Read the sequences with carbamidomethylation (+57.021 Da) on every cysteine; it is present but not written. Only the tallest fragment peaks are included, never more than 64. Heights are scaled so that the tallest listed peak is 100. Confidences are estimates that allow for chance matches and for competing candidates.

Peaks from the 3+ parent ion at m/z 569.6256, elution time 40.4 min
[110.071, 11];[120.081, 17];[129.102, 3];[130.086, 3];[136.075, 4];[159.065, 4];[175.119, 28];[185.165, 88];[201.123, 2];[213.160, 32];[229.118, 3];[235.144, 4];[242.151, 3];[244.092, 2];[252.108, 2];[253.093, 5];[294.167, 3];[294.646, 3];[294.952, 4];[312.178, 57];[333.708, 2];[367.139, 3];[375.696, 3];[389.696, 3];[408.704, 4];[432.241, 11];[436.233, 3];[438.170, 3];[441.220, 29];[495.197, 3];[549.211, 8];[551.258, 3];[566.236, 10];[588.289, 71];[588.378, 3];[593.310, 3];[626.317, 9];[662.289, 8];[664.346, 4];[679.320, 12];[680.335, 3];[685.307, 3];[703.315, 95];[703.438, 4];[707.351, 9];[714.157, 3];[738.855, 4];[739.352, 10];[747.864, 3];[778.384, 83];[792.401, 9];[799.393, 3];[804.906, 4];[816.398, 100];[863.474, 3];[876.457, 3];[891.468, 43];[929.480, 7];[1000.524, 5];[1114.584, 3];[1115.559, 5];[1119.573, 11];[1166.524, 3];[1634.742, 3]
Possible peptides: {"VLQDHNAILDFEHR": "confident"}
Formula: C75H115N23O23
Monoisotopic mass: 1705.8536 Da
Precursor mass error: +0.8 ppm
Cleavages seen: 11 of 13
Protein's organism: Homo sapiens
Neutral mass: 1705.855 Da
Residues whose order the peaks leave open: V1-L2, Q3-D4
Assignments:
[110.071, 11] Imm-H;[120.081, 17] Imm-F;[129.102, 3] unassigned;[130.086, 3] unassigned;[136.075, 4] unassigned;[159.065, 4] unassigned;[175.119, 28] y1;[185.165, 88] a2;[201.123, 2] internal-LD-CO;[213.160, 32] b2;[229.118, 3] internal-LD;[235.144, 4] unassigned;[242.151, 3] internal-LQ;[244.092, 2] internal-QD;[252.108, 2] internal-HN;[253.093, 5] internal-DH;[294.167, 3] y2-H2O;[294.646, 3] y4²⁺;[294.952, 4] unassigned;[312.178, 57] y2;[333.708, 2] unassigned;[367.139, 3] internal-DHN;[375.696, 3] unassigned;[389.696, 3] b7²⁺;[408.704, 4] y6²⁺;[432.241, 11] unassigned;[436.233, 3] internal-HNAI;[438.170, 3] internal-DHNA;[441.220, 29] y3;[495.197, 3] internal-QDHN;[549.211, 8] unassigned;[551.258, 3] unassigned;[566.236, 10] unassigned;[588.289, 71] y4;[588.378, 3] unassigned;[593.310, 3] b5;[626.317, 9] y10²⁺;[662.289, 8] unassigned;[664.346, 4] unassigned;[679.320, 12] unassigned;[680.335, 3] unassigned;[685.307, 3] y5-H2O;[703.315, 95] y5;[703.438, 4] unassigned;[707.351, 9] b6;[714.157, 3] unassigned;[738.855, 4] y12-H2O²⁺;[739.352, 10] y12-NH3²⁺;[747.864, 3] y12²⁺;[778.384, 83] b7;[792.401, 9] unassigned;[799.393, 3] unassigned;[804.906, 4] unassigned;[816.398, 100] y6;[863.474, 3] a8;[876.457, 3] unassigned;[891.468, 43] b8;[929.480, 7] y7;[1000.524, 5] y8;[1114.584, 3] unassigned;[1115.559, 5] unassigned;[1119.573, 11] b10;[1166.524, 3] unassigned;[1634.742, 3] unassigned

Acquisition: The origin of the sample is Homo sapiens. MS2 fragmentation method: HCD.